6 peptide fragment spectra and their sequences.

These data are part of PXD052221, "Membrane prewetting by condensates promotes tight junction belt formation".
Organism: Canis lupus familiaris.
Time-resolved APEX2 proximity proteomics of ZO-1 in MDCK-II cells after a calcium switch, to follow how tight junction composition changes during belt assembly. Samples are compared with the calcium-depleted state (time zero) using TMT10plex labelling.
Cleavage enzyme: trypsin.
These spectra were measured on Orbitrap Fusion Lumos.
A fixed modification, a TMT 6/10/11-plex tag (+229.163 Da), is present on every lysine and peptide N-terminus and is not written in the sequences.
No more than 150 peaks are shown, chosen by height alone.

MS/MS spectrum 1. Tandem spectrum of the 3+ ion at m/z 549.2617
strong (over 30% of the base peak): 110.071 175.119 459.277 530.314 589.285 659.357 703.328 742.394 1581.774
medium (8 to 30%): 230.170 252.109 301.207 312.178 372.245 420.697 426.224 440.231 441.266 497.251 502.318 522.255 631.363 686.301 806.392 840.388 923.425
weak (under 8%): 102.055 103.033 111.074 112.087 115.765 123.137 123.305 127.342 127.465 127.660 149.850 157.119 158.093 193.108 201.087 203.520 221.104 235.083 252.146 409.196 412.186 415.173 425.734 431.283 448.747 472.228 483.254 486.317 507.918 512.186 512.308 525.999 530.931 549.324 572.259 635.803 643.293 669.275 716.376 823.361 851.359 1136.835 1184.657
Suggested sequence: AASAEM(+15.99)HNYNHR
Match probability: 99%
Other candidates: none in contention
Identified fragments: y(1) = 175.119 | y(2) = 312.178 | y(3) = 426.224 | y(4) = 589.285 | y(5) = 703.328 | y(6) = 840.388 | y(6) 2+ = 420.697 | b(1) = 301.207 | b(2) = 372.245 | b(3) = 459.277 | b(4) = 530.314 | b(5) = 659.357 | b(6) = 806.392 | b(7) 2+ = 472.228 | y(1)-NH3 = 158.093 | y(3)-NH3 = 409.196 | y(4)-NH3 = 572.259 | y(5)-NH3 = 686.301 | y(6)-NH3 = 823.361 | y(6)-NH3 2+ = 412.186 | y(7)-CH4SO = 923.425 | b(3)-H2O = 441.266 | b(4)-H2O = 512.308 | b(6)-CH4SO = 742.394 | a(3) = 431.283 | a(4) = 502.318 | a(5) = 631.363 | int. AE = 201.087 | int. HN = 252.109 | int. HNY = 415.173 | immonium E = 102.055 | immonium H = 110.071 | immonium R-NH3 = 112.087 | whole tag = 230.170 | immonium H isotope = 111.074

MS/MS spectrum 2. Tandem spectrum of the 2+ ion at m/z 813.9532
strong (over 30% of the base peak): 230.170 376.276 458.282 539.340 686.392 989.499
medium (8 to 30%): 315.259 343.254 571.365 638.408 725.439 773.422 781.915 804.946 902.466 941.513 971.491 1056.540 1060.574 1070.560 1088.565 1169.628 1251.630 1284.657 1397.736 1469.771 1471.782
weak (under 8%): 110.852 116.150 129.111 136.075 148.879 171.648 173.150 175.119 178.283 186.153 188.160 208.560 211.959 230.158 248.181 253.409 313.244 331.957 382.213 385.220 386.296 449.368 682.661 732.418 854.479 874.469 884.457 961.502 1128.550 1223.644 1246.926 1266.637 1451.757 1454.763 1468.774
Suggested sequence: LDLDSESVYK
Match probability: 99%
Other candidates: none in contention
Identified fragments: y(1) = 376.276 | y(2) = 539.340 | y(3) = 638.408 | y(4) = 725.439 | y(5) = 854.479 | y(6) = 941.513 | y(7) = 1056.540 | y(8) = 1169.628 | y(9) = 1284.657 | b(1) = 343.254 | b(2) = 458.282 | b(3) = 571.365 | b(4) = 686.392 | b(5) = 773.422 | b(6) = 902.466 | b(7) = 989.499 | b(8) = 1088.565 | b(9) = 1251.630 | y(9)-H2O = 1266.637 | b(6)-H2O = 884.457 | b(7)-H2O = 971.491 | b(8)-H2O = 1070.560 | a(1) = 315.259 | a(6) = 874.469 | a(7) = 961.502 | a(8) = 1060.574 | p-H2O 2+ = 804.946 | immonium Y = 136.075 | whole tag = 230.170

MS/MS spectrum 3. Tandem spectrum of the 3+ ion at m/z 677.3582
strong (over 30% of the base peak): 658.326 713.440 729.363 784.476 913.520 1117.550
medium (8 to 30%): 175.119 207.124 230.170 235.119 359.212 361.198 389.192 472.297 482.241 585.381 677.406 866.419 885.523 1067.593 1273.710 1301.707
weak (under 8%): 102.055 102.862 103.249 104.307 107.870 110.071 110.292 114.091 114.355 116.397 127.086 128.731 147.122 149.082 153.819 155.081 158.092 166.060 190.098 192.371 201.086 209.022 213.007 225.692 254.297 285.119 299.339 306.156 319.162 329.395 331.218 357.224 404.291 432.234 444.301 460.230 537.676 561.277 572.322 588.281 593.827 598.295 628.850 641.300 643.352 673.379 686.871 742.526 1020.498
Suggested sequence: ELLQAEPGPHAPGGSGGAR
Match probability: 99%
Other candidates: none in contention
Identified fragments: y(1) = 175.119 | y(7) = 561.277 | y(8) = 658.326 | y(9) = 729.363 | y(10) = 866.419 | y(11) 2+ = 482.241 | y(12) = 1020.498 | y(13) = 1117.550 | b(1) = 359.212 | b(2) = 472.297 | b(3) = 585.381 | b(4) = 713.440 | b(5) = 784.476 | b(6) = 913.520 | b(8) = 1067.593 | b(10) = 1301.707 | b(11) 2+ = 686.871 | y(1)-NH3 = 158.092 | y(8)-NH3 = 641.300 | a(1) = 331.218 | a(2) = 444.301 | a(6) = 885.523 | a(10) = 1273.710 | int. PG-CO = 127.086 | int. PG = 155.081 | int. AE = 201.086 | int. PH-CO = 207.124 | int. PH = 235.119 | int. PHA = 306.156 | int. PGPH = 389.192 | int. PGPHA = 460.230 | immonium E = 102.055 | immonium H = 110.071 | whole tag = 230.170

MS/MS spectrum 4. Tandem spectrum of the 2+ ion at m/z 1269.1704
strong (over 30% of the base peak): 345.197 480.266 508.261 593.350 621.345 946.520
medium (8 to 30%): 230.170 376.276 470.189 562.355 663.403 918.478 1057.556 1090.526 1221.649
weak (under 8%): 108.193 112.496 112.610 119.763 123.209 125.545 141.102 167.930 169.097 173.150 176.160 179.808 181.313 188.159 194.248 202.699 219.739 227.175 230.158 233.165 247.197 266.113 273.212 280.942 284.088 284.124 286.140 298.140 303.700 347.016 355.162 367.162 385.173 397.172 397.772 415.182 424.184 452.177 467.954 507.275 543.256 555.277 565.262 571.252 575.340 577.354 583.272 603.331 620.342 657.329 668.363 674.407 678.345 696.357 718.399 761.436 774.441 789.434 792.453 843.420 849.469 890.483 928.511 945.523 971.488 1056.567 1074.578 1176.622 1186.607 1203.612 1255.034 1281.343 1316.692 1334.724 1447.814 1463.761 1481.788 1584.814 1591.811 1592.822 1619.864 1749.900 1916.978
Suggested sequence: DYIPAEGDLLFQPGETWK
Match probability: 99%
Other candidates: none in contention
Identified fragments: y(1) = 376.276 | y(2) = 562.355 | y(3) = 663.403 | y(4) = 792.453 | y(5) = 849.469 | y(6) = 946.520 | y(7) = 1074.578 | y(8) = 1221.649 | y(9) = 1334.724 | y(10) = 1447.814 | y(12) = 1619.864 | b(1) = 345.197 | b(2) = 508.261 | b(3) = 621.345 | b(4) = 718.399 | b(5) = 789.434 | b(6) = 918.478 | b(8) = 1090.526 | b(9) = 1203.612 | b(10) = 1316.692 | b(11) = 1463.761 | b(12) = 1591.811 | y(4)-H2O = 774.441 | y(6)-H2O = 928.511 | y(7)-H2O = 1056.567 | y(7)-NH3 = 1057.556 | b(3)-H2O = 603.331 | a(2) = 480.266 | a(3) = 593.350 | a(5) = 761.436 | a(6) = 890.483 | int. PA-CO = 141.102 | int. PA = 169.097 | int. LL = 227.175 | int. PGE-H2O = 266.113 | int. PGE = 284.124 | int. GDL = 286.140 | int. PAE = 298.140 | int. PAEG = 355.162 | int. PGET = 385.173 | int. EGDL = 415.182 | int. PAEGD = 470.189 | int. PGETW = 571.252 | int. PAEGDL = 583.272 | whole tag = 230.170

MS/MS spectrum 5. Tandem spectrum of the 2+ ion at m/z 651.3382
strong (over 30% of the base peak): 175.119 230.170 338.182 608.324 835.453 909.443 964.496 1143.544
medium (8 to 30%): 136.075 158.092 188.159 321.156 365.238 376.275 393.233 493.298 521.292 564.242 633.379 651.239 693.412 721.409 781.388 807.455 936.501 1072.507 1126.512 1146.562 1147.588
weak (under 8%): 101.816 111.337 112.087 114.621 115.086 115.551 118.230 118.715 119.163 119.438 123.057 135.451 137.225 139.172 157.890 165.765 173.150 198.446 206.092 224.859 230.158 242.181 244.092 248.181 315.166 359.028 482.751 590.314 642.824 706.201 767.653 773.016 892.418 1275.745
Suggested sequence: YQSLNEYR
Match probability: 99%
Other candidates: none in contention
Identified fragments: y(1) = 175.119 | y(2) = 338.182 | y(6) = 781.388 | y(7) = 909.443 | b(1) = 393.233 | b(2) = 521.292 | b(3) = 608.324 | b(4) = 721.409 | b(5) = 835.453 | b(6) = 964.496 | y(1)-NH3 = 158.092 | y(2)-NH3 = 321.156 | y(4)-NH3 = 564.242 | y(7)-NH3 = 892.418 | b(3)-H2O = 590.314 | a(1) = 365.238 | a(2) = 493.298 | a(4) = 693.412 | a(5) = 807.455 | a(6) = 936.501 | p-NH3 2+ = 642.824 | int. NE = 244.092 | int. SLN = 315.166 | immonium R-NH3 = 112.087 | immonium Y = 136.075 | whole tag = 230.170

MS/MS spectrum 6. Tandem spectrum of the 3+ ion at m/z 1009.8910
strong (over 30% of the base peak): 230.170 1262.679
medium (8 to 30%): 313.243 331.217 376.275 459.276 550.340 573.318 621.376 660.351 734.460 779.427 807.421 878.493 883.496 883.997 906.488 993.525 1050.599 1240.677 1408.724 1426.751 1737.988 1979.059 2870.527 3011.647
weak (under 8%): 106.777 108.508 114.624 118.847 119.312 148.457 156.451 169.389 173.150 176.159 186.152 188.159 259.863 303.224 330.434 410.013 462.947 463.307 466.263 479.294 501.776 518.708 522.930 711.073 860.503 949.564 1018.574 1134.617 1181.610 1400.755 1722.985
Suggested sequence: TQNSFVSTSVQKPDTSQLASSK
Match probability: 99%
Other candidates: none in contention
Identified fragments: y(1) = 376.275 | y(2) = 463.307 | y(3) = 550.340 | y(4) = 621.376 | y(5) = 734.460 | y(8) = 1050.599 | y(10) = 1262.679 | b(1) = 331.217 | b(2) = 459.276 | b(3) = 573.318 | b(4) = 660.351 | b(5) = 807.421 | b(6) = 906.488 | b(7) = 993.525 | b(9) = 1181.610 | b(11) = 1408.724 | b(12) 2+ = 883.496 | a(1) = 303.224 | a(5) = 779.427 | a(6) = 878.493 | whole tag = 230.170